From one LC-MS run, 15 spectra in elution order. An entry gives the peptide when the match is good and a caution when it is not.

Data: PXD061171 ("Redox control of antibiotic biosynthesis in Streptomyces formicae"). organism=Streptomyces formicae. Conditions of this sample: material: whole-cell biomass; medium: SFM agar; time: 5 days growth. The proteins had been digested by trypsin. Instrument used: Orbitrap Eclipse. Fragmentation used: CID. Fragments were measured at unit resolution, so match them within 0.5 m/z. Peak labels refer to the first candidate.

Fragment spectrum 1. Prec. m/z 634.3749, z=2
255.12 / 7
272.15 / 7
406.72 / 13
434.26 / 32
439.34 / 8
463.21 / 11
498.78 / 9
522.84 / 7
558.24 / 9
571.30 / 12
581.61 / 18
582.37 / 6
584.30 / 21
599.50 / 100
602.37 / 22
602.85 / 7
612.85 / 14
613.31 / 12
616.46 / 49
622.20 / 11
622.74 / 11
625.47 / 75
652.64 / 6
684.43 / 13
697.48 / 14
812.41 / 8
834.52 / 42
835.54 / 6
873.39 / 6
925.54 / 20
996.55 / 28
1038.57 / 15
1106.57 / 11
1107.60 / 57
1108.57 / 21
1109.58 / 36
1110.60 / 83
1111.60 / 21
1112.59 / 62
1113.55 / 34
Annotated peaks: y2 +PR 272.15, y6 584.30, y7 +L 697.48, y8 +H 834.52, b1 +[TMTpro]-E 434.26, b2 +H 571.30, b3 +L 684.43, b5 +GA 812.41, b5²⁺ 406.72, b6 +I 925.54, b7 +A 996.55, b7²⁺ 498.78, y2-NH3 255.12, y4-NH3 439.34, p-H2O²⁺ 625.47, y8 isotope 835.54
Match: [TMTpro]-EHLGAIAPR - 99%
Mods: a TMTpro tag on the N-terminus | Chemical formula: C50[13C]7H95N15[15N]2O15

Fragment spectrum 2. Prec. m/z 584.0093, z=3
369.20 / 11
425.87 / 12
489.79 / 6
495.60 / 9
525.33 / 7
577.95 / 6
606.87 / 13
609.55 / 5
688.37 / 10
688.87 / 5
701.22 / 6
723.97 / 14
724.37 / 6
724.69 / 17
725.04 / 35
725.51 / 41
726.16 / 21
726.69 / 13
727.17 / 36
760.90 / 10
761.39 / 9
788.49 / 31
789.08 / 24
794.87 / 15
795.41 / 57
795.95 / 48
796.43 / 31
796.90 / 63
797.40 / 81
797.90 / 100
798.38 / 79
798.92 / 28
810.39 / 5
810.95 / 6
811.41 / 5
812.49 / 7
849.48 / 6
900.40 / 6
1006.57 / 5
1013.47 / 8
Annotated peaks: y5 701.22, y8 +GAA 900.40, y9 +L 1013.47, b1²⁺ +[TMTpro]-K[TMTpro] 369.20, b2²⁺ +L 425.87, b4²⁺ +GA 489.79, b5²⁺ +A 525.33, b6²⁺ +Y 606.87, b7²⁺ +Y 688.37, b8²⁺ +A 723.97, b9²⁺ +E 788.49
Match: [TMTpro]-K[TMTpro]LGAAYYAER - 90%
Mods: a TMTpro tag on the N-terminus and a TMTpro tag on K1 | Chemical formula: C68[13C]14H130N16[15N]4O21

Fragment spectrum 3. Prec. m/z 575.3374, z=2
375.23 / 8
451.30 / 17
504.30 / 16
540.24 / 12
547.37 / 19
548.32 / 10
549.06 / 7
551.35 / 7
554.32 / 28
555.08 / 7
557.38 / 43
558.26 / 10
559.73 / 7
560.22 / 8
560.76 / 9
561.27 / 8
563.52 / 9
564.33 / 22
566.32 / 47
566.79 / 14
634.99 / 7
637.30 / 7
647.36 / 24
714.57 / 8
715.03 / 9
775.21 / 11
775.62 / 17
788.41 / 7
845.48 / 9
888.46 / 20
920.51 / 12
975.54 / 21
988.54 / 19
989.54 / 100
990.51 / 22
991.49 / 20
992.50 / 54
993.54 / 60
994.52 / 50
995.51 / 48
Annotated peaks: y3 +LSR 375.23, y6 +WVQ 788.41, b2 +[TMTpro]-GW 548.32, b3 +V 647.36, b5 +QL 888.46, b6 +S 975.54, p-H2O²⁺ 566.32
Match: [TMTpro]-GWVQLSR - 99%
Mods: a TMTpro tag on the N-terminus | Chemical formula: C46[13C]7H85N13[15N]2O13

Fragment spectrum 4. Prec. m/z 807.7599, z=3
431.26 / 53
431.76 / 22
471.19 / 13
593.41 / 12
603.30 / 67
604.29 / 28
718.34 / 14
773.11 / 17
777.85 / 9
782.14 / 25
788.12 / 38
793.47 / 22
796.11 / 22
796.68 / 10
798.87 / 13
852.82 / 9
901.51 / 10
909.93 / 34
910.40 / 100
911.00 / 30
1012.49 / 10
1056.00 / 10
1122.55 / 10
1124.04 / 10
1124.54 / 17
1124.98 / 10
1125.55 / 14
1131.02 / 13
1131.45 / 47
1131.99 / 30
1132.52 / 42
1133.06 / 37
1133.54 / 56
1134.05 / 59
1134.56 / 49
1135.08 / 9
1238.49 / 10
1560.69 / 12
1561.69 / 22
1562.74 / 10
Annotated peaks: y5 603.30, y6 +D 718.34, y14 1560.69, b5²⁺ 431.26, b12²⁺ 788.12, b13²⁺ +E 852.82, b14²⁺ +D 910.40, b16²⁺ +GF 1012.49, b17²⁺ +S 1056.00, b18²⁺ +H 1124.54, y5 isotope 604.29
Match: [TMTpro]-TALRDPLLSTTTEDGFSHR - 90%
Mods: a TMTpro tag on the N-terminus | Chemical formula: C98[13C]7H170N28[15N]2O35

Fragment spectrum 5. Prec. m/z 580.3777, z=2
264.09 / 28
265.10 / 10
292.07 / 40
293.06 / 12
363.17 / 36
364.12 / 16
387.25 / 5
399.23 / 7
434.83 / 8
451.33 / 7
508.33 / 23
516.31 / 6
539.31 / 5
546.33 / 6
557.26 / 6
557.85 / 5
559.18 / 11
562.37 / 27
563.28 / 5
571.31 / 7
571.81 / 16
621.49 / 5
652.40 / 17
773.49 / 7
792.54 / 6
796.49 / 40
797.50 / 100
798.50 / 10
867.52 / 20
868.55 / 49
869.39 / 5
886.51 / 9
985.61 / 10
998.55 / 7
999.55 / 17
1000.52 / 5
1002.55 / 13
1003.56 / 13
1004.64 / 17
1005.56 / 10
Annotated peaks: y3 +LVR 387.25, b2 +[TMTpro]-QL 546.33, b4 +VQ 773.49, b5 +L 886.51, b6 +V 985.61, b5-H2O 868.55, p-H2O²⁺ 571.31
Match: [TMTpro]-QLVQLVR - 95%
Mods: a TMTpro tag on the N-terminus | Chemical formula: C46[13C]7H95N13[15N]2O13

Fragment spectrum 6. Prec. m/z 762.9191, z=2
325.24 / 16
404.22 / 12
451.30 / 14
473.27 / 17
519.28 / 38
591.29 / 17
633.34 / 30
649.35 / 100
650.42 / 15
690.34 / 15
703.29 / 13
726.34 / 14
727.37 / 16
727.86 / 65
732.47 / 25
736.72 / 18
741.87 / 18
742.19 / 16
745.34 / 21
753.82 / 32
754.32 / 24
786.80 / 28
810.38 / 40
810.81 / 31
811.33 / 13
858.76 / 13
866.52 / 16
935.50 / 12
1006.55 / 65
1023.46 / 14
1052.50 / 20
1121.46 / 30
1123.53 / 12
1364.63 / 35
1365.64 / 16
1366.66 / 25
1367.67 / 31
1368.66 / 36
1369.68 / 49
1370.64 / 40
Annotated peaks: y4 473.27, y8 935.50, y9 +A 1006.55, y10 +D 1121.46, b1 +[TMTpro]-V 404.22, b2 +D 519.28, b4 +AL 703.29, b5 +Y 866.52, b7 +GE 1052.50, b8 +A 1123.53, p-H2O²⁺ 753.82
Match: [TMTpro]-VDALYGEALNR - 99%
Mods: a TMTpro tag on the N-terminus | Chemical formula: C61[13C]7H110N16[15N]2O21

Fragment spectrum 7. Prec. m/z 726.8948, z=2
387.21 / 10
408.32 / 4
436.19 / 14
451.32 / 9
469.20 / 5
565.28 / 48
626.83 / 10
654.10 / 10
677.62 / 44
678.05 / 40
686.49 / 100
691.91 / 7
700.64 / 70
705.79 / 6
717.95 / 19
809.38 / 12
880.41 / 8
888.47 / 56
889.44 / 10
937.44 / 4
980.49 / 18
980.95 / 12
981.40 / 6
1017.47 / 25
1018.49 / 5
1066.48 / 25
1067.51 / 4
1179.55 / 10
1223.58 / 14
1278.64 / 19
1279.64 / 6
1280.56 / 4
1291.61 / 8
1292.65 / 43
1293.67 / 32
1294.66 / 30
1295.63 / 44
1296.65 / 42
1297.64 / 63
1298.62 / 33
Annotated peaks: y3 +LVR 387.21, y8 888.47, y9 +E 1017.47, b1 +[TMTpro]-M 436.19, b2 +E 565.28, b4 +PF 809.38, b5 +A 880.41, b6 +G 937.44, b7 +E 1066.48, b8 +L 1179.55, b9 +V 1278.64, a1 408.32, p-H2O²⁺ 717.95, y8 isotope 889.44, y9 isotope 1018.49, b7 isotope 1067.51, b9 isotope 1279.64
Match: [TMTpro]-MEPFAGELVR - 99%
Mods: a TMTpro tag on the N-terminus | Chemical formula: C59[13C]7H106N14[15N]2O18S

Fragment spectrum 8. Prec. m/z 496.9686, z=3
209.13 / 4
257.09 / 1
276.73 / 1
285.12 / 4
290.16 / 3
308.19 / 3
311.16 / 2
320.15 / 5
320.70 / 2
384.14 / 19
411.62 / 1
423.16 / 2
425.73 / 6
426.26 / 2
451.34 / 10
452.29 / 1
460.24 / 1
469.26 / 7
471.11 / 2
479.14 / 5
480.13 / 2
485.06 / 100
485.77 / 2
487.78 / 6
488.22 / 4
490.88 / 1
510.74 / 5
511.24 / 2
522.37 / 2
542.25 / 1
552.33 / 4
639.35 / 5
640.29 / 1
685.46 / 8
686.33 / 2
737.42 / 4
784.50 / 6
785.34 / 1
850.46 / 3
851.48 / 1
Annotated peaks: y1 +K[TMTpro] 451.34, y2 +T 552.33, y3 +S 639.35, y3²⁺ 320.15, b4 737.42, b5 +I 850.46, b5²⁺ 425.73, b6²⁺ +S 469.26, y3 isotope 640.29, b5 isotope 851.48
Match: [TMTpro]-FLDGISTK[TMTpro] - 90%
Mods: a TMTpro tag on the N-terminus and a TMTpro tag on K8 | Chemical formula: C56[13C]14H115N11[15N]4O19

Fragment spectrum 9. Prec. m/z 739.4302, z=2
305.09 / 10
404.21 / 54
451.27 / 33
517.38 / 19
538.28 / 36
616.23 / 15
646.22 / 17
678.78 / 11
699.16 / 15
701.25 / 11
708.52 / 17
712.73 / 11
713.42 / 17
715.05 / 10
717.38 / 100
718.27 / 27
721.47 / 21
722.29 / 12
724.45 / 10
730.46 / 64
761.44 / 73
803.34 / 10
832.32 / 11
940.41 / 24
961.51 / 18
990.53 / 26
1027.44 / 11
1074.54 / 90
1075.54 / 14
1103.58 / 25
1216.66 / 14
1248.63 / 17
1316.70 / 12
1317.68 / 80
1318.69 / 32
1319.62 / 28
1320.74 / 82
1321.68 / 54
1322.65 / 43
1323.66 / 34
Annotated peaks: y7 717.38, y8 +D 832.32, y9 +E 961.51, y10 +L 1074.54, y10²⁺ 538.28, b1 +[TMTpro]-V 404.21, b2 +L 517.38, b4 +ED 761.44, b7 +SAA 990.53, b8 +I 1103.58, b9 +L 1216.66, p-H2O²⁺ 730.46, y7 isotope 718.27, y10 isotope 1075.54
Match: [TMTpro]-VLEDSAAILSR - 99%
Mods: a TMTpro tag on the N-terminus | Chemical formula: C58[13C]7H113N15[15N]2O21

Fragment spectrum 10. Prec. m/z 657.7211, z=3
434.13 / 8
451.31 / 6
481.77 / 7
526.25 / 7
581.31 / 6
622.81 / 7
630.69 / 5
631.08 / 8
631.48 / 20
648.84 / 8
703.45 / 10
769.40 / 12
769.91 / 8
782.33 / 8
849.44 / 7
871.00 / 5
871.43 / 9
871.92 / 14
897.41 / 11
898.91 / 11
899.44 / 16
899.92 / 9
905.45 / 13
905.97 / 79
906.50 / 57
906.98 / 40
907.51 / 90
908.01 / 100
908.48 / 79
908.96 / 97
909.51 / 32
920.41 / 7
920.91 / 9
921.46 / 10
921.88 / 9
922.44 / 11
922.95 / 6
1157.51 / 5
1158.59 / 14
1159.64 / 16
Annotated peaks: y5 920.41, y11²⁺ 769.40, b1 +[TMTpro]-E 434.13, b2 +F 581.31, b7²⁺ 526.25, b11²⁺ 899.44, y3-NH3 703.45, b6-H2O²⁺ 481.77
Match: [TMTpro]-EFAQSLAAELK[TMTpro]R - 90%
Mods: a TMTpro tag on the N-terminus and a TMTpro tag on K11 | Chemical formula: C76[13C]14H149N19[15N]4O25

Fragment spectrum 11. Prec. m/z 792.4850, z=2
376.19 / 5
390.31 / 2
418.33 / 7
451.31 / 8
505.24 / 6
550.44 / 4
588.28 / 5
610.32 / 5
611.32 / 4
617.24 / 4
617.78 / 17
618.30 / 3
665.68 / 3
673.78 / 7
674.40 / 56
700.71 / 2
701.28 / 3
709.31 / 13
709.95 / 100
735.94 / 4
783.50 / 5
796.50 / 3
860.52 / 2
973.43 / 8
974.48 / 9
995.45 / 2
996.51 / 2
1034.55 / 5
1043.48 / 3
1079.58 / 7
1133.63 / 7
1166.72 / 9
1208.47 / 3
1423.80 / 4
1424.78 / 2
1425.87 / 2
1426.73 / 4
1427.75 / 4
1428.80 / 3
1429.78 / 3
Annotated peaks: y1 +K[TMTpro] 451.31, y2 +V 550.44, y4 +FV 796.50, y7 +PAD 1079.58, y8 +S 1166.72, b1 +[TMTpro]-L 418.33, b2 +S 505.24, b7 1034.55, b8 +V 1133.63, a1 390.31, p-H2O²⁺ 783.50
Match: [TMTpro]-LSPADFVVK[TMTpro] - 99%
Mods: a TMTpro tag on the N-terminus and a TMTpro tag on K9 | Chemical formula: C62[13C]14H124N12[15N]4O19

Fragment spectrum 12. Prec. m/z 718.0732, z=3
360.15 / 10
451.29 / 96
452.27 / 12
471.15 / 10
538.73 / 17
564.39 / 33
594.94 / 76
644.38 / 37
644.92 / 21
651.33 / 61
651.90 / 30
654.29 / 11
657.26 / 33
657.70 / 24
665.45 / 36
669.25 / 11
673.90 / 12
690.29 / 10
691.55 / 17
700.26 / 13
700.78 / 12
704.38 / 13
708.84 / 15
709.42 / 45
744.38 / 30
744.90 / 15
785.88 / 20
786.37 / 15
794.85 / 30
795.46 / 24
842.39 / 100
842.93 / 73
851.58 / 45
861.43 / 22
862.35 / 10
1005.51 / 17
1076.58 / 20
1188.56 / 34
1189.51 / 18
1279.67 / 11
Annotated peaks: y1 +K[TMTpro] 451.29, y2 +L 564.39, y3 +T 665.45, b10 1188.56, b10²⁺ 594.94, b11²⁺ +I 651.33, b12²⁺ +W 744.38, y6-NH3 1076.58, b14-H2O²⁺ 842.39, b13-H2O²⁺ or y12-H2O²⁺ 785.88, y12²⁺ or b13²⁺ 794.85, y4 or b14²⁺ 851.58, y1 isotope 452.27, b10 isotope 1189.51
Match: [TMTpro]-AGMAANPAAEIWTLK[TMTpro] - 90%
Mods: a TMTpro tag on the N-terminus and a TMTpro tag on K15 | Chemical formula: C85[13C]14H160N20[15N]4O26S

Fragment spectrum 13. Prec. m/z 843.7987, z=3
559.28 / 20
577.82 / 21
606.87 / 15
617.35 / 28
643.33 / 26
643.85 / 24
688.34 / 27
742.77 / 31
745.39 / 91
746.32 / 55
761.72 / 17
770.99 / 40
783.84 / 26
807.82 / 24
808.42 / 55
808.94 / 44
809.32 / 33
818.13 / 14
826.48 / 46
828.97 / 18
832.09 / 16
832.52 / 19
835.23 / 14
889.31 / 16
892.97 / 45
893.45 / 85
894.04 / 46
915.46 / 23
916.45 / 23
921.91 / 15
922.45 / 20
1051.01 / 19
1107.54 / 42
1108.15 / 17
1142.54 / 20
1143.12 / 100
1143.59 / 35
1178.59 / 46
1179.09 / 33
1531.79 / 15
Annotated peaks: y5 559.28, y6 +E 688.34, y7 +G 745.39, y9 +AV 915.46, b4 617.35, b7 +SGA 832.52, b8 +G 889.31, b12²⁺ 643.33, b15²⁺ +SEL 808.42, b17²⁺ +AV 893.45, b18²⁺ +G 921.91, b20²⁺ +EE 1051.01, b21²⁺ +L 1107.54, b22²⁺ +A 1143.12, b23²⁺ +A 1178.59, y7 isotope 746.32
Match: [TMTpro]-AAAVSGAGPSVLSELAVGEELAAR - 90%
Mods: a TMTpro tag on the N-terminus | Chemical formula: C103[13C]7H186N28[15N]2O37

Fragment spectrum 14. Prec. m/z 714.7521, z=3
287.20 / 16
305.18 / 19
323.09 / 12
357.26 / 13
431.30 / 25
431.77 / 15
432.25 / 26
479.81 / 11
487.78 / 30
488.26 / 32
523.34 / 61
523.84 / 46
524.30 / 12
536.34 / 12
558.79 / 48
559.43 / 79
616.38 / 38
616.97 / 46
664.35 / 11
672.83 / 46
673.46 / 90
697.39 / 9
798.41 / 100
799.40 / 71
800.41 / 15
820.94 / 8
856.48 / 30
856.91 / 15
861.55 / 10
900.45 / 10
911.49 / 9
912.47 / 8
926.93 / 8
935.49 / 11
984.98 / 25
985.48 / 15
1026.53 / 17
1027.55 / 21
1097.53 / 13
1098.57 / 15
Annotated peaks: y5 559.43, y8 +PAA 798.41, y9 +L 911.49, y10 +D 1026.53, y11 +A 1097.53, b6 861.55, b9²⁺ +LAA 558.79, b10²⁺ +D 616.38, b11²⁺ +L 672.83, b15²⁺ 856.91, b17²⁺ +GV 935.49, b18²⁺ +V 984.98, b8-H2O 1027.55, b9-H2O 1098.57
Match: [TMTpro]-STLLAALAADLPAAEGVVR - 90%
Mods: a TMTpro tag on the N-terminus | Chemical formula: C89[13C]7H165N23[15N]2O29

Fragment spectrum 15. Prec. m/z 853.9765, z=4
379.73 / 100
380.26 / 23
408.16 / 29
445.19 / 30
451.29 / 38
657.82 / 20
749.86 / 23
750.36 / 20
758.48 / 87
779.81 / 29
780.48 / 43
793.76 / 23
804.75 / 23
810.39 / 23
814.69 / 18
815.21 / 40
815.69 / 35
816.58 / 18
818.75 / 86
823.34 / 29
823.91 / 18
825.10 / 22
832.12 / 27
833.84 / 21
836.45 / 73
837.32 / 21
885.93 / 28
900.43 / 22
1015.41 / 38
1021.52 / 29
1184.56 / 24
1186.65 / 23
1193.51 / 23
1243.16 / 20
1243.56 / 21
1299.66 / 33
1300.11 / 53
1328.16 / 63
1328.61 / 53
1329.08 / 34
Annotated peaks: y1 +K[TMTpro] 451.29, y4 +PPL 758.48, y4²⁺ 379.73, y5 +G 815.69, y5²⁺ 408.16, b8 1021.52, b9 +Y 1184.56, b13²⁺ 749.86, b14²⁺ +F 823.34, b18²⁺ 1015.41, b21²⁺ +QDV 1186.65, b22²⁺ +I 1243.56, b23²⁺ +L 1300.11, b24²⁺ +G 1328.16, b16-H2O²⁺ 900.43, y5 isotope 816.58
Match: [TMTpro]-LSASTADAYADAGFTAIVQDVILGPPLK[TMTpro] - 60%